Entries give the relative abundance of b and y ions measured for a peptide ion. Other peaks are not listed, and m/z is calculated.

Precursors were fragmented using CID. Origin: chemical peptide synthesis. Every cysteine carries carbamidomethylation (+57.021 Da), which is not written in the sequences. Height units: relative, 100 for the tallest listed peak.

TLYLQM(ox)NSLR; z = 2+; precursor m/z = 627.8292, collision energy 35
215.14 4 b2
378.20 5 b3
489.28 5 y4
491.29 16 b4
520.76 25 y8^2+
619.34 100 b5
636.31 4 y5
764.37 9 y6
766.38 7 b6
877.46 5 y7
880.42 14 b7
1040.52 5 y8

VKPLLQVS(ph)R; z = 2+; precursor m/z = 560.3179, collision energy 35
175.12 3 y1
228.17 44 b2
276.20 1 b5^2+
325.22 1 b3
342.12 5 y2
398.21 46 y6^2+
438.31 1 b4
441.19 3 y3
446.74 19 y7^2+
473.26 2 b8^2+
510.78 4 y8^2+
551.39 41 b5
679.45 4 b6
682.33 5 y5
778.52 5 b7
795.41 47 y6
892.47 100 y7

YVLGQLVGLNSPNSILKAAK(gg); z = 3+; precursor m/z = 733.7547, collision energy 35
263.14 10 b2
376.22 3 b3
528.31 4 y9^2+
531.32 2 y4
561.30 2 b5
571.83 3 y10^2+
628.85 7 y11^2+
644.41 2 y5
674.39 5 b6
685.39 3 y12^2+
713.90 27 y13^2+
757.49 2 y6
763.44 20 y14^2+
773.46 4 b7
819.98 8 y15^2+
830.48 1 b8
884.01 6 y16^2+
912.52 42 y17^2+
943.56 2 b9
969.06 57 y18^2+
970.05 100 b19^2+
1018.60 2 y19^2+
1055.62 2 y9
1057.60 2 b10
1142.65 1 y10
1144.64 1 b11
1256.70 1 y11

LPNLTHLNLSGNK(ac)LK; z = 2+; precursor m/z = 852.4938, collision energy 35
260.20 3 y2
325.19 16 b3
401.25 1 y7^2+
430.30 7 y3
438.27 13 b4
452.26 1 b8^2+
458.27 1 y8^2+
508.80 2 b9^2+
514.81 2 y9^2+
539.32 13 b5
544.35 9 y4
552.31 1 b10^2+
583.34 14 y10^2+
601.37 28 y5
633.86 9 y11^2+
637.85 3 b12^2+
676.38 32 b6
688.40 54 y6
690.40 31 y12^2+
722.90 32 b13^2+
747.43 84 y13^2+
779.44 26 b14^2+
789.46 55 b7
795.95 100 y14^2+
801.48 30 y7
903.50 24 b8
915.53 89 y8
1016.59 35 b9
1028.61 68 y9
1103.62 17 b10
1160.64 6 b11
1165.67 91 y10
1266.72 60 y11
1274.69 11 b12
1379.80 15 y12
1444.79 17 b13
1493.84 10 y13
1557.87 12 b14

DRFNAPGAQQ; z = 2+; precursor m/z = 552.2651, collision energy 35
272.14 3 b2
275.14 7 y2
403.19 2 y4
415.20 3 b8^2+
419.20 2 b3
479.23 5 b9^2+
500.25 99 y5
533.25 13 b4
571.28 12 y6
604.28 100 b5
685.33 2 y7
701.34 2 b6
758.36 3 b7
829.40 19 b8
832.39 4 y8
957.45 25 b9

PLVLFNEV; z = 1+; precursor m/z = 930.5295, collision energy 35
310.21 12 b3
361.17 3 y3
423.30 18 b4
508.24 6 y4
570.36 35 b5
621.32 15 y5
684.41 18 b6
720.39 6 y6
813.45 100 b7

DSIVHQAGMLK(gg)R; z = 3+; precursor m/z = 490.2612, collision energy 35
175.12 12 y1
203.07 11 b2
209.13 1 y2^2+
265.67 11 y3^2+
316.15 8 b3
331.19 6 y4^2+
340.67 1 b6^2+
359.71 10 y5^2+
376.19 5 b7^2+
395.22 9 y6^2+
404.70 7 b8^2+
415.22 6 b4
417.26 38 y2
459.25 8 y7^2+
470.22 14 b9^2+
526.76 5 b10^2+
527.78 32 y8^2+
530.34 41 y3
552.28 2 b5
577.32 100 y9^2+
633.86 70 y10^2+
647.83 10 b11^2+
661.38 12 y4
677.37 14 y11^2+
680.34 3 b6
718.40 19 y5
751.37 6 b7
789.44 4 y6
808.39 8 b8
917.50 4 y7
939.44 8 b9
1052.52 1 b10

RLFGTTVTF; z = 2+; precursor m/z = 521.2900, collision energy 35
166.09 20 y1
267.13 61 y2
270.19 2 b2
366.20 3 y3
388.23 8 b7^2+
417.26 6 b3
438.75 88 b8^2+
467.25 9 y4
474.28 1 b4
575.33 12 b5
625.32 2 y6
676.38 9 b6
772.39 4 y7
775.45 100 b7
876.49 50 b8

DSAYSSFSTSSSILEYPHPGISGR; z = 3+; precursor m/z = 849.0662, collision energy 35
274.10 5 b3
362.20 8 y7^2+
410.72 5 y8^2+
437.17 7 b4
492.26 16 y9^2+
524.20 5 b5
556.78 8 y10^2+
586.33 10 y6
611.23 7 b6
613.32 7 y11^2+
669.86 5 y12^2+
713.38 18 y13^2+
723.39 7 y7
756.89 10 y14^2+
758.30 26 b7
800.41 31 y15^2+
820.44 11 y8
894.45 30 y17^2+
967.98 49 y18^2+
980.43 3 b18^2+
1011.50 43 y19^2+
1028.96 3 b19^2+
1033.41 3 b10
1055.02 100 y20^2+
1057.47 5 b20^2+
1112.55 2 y10
1114.01 2 b21^2+
1136.55 56 y21^2+
1172.07 13 y22^2+
1215.58 3 y23^2+
1225.63 3 y11
1433.64 3 b14
1562.69 5 b15

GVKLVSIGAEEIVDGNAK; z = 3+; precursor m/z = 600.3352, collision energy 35
199.64 2 b4^2+
218.15 8 y2
285.19 4 b3
302.16 3 y6^2+
332.19 11 y3
349.23 3 b7^2+
358.70 16 y7^2+
377.74 2 b8^2+
389.21 88 y4
398.28 5 b4
413.26 9 b9^2+
423.22 5 y8^2+
477.78 19 b10^2+
487.74 15 y9^2+
497.34 60 b5
504.24 100 y5
523.26 8 y10^2+
542.31 63 b11^2+
551.77 13 y11^2+
584.38 11 b6
608.31 2 y12^2+
648.38 44 b13^2+
651.83 31 y13^2+
697.46 30 b7
701.36 9 y14^2+
705.90 90 b14^2+
716.39 58 y7
734.41 10 b15^2+
754.48 7 b8
757.91 4 y15^2+
791.43 14 b16^2+
821.95 3 y16^2+
825.52 13 b9
826.95 15 b17^2+
845.44 32 y8
954.56 11 b10
974.48 7 y9
1045.52 2 y10
1083.60 17 b11
1102.54 4 y11
1196.69 2 b12

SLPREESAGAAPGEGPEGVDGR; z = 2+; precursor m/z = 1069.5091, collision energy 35
347.17 2 y3
454.28 4 b4
503.26 26 y5
583.32 7 b5
632.30 2 y6
705.34 2 b15^2+
712.36 22 b6
729.35 7 y7
786.37 77 y8
799.39 3 b7
842.87 4 y18^2+
870.43 7 b8
896.43 1 b19^2+
915.42 5 y9
927.45 6 b9
953.94 2 b20^2+
969.45 20 y20^2+
972.44 6 y10
982.45 4 b21^2+
998.49 22 b10
1025.99 5 y21^2+
1140.53 14 y12
1166.58 2 b12
1211.57 8 y13
1223.60 5 b13
1268.59 12 y14
1339.62 7 y15
1352.64 77 b14
1409.67 10 b15
1426.66 27 y16
1555.70 7 y17
1635.76 29 b17
1684.74 5 y18
1692.78 1 b18
1791.85 5 b19
1906.88 100 b20
1963.90 4 b21